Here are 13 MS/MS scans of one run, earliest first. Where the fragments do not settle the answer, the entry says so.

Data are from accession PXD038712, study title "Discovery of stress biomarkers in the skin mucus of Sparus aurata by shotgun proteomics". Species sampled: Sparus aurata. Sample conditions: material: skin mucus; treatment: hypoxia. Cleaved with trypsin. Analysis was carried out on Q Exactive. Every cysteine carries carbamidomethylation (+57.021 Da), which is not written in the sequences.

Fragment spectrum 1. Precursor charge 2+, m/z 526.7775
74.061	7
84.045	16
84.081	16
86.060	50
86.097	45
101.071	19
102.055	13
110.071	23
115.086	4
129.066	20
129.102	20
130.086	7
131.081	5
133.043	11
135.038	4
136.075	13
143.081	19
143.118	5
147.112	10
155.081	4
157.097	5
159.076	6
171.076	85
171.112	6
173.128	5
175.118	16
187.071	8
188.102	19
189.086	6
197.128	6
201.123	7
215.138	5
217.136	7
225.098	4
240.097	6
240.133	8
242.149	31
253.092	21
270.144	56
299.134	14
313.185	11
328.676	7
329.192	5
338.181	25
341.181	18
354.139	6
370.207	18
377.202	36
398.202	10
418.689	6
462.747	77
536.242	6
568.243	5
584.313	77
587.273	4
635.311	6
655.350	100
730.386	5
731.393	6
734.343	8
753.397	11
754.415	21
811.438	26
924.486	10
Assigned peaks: 84.045 [Q-NH3 immonium], 86.097 [L/I immonium], 101.071 [a1], 175.118 [y1], 242.149 [b2], 462.747 [y7++], 924.486 [y7]
Best hit: QIMRFAMR
P(correct): 45%
Runners-up: EGIPPQQQR (10%)
More than one peptide fits the precursor and some of the fragments.

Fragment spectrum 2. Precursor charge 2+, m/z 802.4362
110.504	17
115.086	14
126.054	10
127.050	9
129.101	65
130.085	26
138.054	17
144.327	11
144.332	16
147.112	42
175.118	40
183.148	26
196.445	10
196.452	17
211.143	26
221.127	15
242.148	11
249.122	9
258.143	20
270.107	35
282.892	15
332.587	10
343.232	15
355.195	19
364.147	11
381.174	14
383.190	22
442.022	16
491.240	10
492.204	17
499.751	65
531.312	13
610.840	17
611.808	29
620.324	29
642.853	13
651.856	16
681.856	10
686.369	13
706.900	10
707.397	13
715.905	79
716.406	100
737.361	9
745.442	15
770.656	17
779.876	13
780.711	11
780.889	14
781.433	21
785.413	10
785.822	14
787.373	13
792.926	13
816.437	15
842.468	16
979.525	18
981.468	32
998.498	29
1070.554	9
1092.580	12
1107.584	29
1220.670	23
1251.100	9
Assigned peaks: 129.101 [y1-H2O], 130.085 [y1-NH3], 147.112 [y1], 258.143 [y2-H2O], 270.107 [b3], 355.195 [a4], 383.190 [b4], 610.840 [y10++], 686.369 [y6], 706.900 [y12-H2O++], 707.397 [y12-NH3++], 715.905 [y12++], 716.406 [y12++ isotope], 745.442 [int. PIIQHR], 792.926 [p-H2O++], 842.468 [y7], 979.525 [y8], 1107.584 [y9], 1220.670 [y10]
Best hit: GDPIIQHRPALEEK as its M+1 isotope
P(correct): 90%
Calculated mass: 1601.8526 Da | Bonds covered: 8 of 13 | Residues whose order the peaks leave open: G1-D2, P9-E13

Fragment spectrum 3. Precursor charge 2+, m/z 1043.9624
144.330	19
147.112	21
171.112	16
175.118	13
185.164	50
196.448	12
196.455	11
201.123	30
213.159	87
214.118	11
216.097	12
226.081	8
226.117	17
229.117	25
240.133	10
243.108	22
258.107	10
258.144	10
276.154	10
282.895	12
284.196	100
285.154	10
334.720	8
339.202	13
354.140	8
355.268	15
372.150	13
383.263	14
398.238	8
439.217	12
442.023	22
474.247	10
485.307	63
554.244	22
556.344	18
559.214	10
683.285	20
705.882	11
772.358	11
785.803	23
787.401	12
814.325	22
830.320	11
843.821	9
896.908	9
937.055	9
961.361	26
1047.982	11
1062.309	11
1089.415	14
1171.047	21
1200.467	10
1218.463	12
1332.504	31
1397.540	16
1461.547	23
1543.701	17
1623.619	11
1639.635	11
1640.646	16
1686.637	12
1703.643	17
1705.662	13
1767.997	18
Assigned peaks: none
Best hit: no peptide assigned

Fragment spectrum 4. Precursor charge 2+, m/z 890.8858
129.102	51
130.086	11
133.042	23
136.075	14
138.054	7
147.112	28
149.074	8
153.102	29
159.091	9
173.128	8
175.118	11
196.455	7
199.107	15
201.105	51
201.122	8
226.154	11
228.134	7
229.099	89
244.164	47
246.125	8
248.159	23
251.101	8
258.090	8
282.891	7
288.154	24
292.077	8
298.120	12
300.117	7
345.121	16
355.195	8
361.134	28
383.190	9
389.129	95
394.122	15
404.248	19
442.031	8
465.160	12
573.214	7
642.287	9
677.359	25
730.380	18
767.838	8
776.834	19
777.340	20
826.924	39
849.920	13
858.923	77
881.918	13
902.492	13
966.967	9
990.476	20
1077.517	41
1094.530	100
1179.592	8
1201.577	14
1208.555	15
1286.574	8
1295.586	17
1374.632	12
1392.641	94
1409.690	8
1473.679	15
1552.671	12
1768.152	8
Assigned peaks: none
Best hit: no peptide assigned

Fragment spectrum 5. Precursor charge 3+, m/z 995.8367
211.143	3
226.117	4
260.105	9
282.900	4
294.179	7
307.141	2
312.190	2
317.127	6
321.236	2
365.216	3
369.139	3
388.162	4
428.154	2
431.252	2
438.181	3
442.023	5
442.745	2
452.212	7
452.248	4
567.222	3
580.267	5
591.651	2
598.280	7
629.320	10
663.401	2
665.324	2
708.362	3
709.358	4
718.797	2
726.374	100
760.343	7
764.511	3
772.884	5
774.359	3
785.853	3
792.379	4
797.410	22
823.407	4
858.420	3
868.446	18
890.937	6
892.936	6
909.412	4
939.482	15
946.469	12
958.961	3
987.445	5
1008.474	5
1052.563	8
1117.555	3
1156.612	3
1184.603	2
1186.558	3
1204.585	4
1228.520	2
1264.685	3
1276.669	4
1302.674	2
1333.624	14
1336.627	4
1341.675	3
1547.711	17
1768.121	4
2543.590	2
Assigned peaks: none
Best hit: none found

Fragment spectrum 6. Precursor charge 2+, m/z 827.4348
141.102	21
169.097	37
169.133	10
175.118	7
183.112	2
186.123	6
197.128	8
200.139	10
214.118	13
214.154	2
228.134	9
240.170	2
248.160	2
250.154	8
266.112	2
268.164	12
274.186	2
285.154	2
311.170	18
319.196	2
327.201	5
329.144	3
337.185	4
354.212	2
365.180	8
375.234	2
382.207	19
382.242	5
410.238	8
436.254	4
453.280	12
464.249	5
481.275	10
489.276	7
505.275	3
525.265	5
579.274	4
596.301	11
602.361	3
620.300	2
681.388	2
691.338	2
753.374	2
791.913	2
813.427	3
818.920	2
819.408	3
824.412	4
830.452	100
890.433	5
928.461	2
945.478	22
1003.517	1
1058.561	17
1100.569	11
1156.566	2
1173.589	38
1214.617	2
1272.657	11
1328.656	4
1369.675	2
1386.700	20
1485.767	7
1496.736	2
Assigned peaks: none
Best hit: not identified

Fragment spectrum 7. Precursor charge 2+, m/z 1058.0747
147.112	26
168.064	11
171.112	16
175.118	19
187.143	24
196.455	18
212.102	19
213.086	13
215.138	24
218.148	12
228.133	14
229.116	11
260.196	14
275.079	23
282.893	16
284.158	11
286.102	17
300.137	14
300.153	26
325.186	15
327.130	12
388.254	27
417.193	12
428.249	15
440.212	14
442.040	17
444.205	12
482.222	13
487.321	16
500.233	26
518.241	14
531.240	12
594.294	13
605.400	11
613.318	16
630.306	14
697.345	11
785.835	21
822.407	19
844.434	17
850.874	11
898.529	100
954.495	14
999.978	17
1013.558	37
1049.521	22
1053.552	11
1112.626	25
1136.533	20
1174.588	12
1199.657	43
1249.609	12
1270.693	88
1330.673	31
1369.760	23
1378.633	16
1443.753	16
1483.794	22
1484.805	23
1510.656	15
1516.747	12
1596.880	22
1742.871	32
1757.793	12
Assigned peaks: none
Best hit: no peptide assigned

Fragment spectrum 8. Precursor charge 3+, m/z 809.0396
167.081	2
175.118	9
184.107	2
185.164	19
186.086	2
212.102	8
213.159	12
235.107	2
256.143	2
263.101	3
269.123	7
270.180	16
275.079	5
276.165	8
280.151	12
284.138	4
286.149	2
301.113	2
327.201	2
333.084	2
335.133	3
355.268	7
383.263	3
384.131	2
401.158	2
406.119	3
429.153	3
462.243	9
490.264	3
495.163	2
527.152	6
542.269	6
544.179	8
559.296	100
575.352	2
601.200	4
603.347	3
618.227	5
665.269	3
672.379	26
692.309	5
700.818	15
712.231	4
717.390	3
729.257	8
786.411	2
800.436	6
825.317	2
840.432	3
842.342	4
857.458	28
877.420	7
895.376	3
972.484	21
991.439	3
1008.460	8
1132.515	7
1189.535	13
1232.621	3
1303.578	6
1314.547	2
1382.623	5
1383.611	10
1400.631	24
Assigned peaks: none
Best hit: unassigned

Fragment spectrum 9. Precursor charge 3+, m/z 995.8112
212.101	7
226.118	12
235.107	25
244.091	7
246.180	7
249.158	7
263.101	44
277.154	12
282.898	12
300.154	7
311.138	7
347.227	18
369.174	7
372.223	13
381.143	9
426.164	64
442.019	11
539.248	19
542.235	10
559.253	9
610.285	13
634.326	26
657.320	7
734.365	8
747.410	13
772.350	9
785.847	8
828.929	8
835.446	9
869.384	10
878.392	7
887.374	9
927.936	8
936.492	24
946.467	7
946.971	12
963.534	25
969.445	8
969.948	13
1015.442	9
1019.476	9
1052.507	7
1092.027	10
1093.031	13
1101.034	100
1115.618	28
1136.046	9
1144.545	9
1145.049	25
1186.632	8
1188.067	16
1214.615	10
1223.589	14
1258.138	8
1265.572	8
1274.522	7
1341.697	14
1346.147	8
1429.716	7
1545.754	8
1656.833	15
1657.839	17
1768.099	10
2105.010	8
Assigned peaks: none
Best hit: none found

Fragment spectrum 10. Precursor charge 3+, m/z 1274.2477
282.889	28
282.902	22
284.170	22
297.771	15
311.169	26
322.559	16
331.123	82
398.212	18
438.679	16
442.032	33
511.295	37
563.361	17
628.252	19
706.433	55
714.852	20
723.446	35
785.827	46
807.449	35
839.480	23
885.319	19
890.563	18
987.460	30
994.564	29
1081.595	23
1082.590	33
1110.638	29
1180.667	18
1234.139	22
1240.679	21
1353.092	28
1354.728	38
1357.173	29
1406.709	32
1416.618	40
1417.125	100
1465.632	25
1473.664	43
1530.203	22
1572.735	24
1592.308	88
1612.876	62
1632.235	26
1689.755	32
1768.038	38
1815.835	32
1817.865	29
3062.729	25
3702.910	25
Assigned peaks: none
Best hit: unassigned

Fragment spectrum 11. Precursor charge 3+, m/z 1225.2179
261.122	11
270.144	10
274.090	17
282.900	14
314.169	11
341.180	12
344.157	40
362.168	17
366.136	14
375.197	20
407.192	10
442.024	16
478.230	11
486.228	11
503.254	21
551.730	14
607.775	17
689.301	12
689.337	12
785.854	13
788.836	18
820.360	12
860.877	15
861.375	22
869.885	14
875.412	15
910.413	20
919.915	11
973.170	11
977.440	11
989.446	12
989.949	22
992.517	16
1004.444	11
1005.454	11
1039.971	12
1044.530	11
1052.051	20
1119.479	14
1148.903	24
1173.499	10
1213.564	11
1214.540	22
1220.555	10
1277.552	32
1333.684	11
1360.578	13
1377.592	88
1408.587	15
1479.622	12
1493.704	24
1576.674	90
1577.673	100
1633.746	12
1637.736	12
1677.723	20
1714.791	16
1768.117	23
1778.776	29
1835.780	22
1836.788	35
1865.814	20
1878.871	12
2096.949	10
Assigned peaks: none
Best hit: unknown

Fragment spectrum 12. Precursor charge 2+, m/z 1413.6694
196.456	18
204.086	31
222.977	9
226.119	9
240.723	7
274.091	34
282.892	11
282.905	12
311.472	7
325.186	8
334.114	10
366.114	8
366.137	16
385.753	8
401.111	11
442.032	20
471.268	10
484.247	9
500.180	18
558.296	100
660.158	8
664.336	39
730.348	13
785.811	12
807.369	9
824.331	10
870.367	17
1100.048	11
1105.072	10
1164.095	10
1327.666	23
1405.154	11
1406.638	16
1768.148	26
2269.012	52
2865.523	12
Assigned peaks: none
Best hit: not identified

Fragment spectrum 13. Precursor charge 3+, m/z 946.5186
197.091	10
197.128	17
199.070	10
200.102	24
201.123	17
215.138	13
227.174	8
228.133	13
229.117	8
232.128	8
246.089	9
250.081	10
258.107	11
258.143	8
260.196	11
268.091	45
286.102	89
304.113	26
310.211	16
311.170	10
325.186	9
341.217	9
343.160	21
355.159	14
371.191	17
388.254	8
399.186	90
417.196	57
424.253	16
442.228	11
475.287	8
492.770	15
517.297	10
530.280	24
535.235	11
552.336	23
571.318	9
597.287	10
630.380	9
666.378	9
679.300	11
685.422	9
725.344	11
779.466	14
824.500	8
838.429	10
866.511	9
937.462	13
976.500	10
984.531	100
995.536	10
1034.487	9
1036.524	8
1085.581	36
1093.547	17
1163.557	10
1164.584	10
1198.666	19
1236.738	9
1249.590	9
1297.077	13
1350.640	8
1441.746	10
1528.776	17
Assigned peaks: none
Best hit: unassigned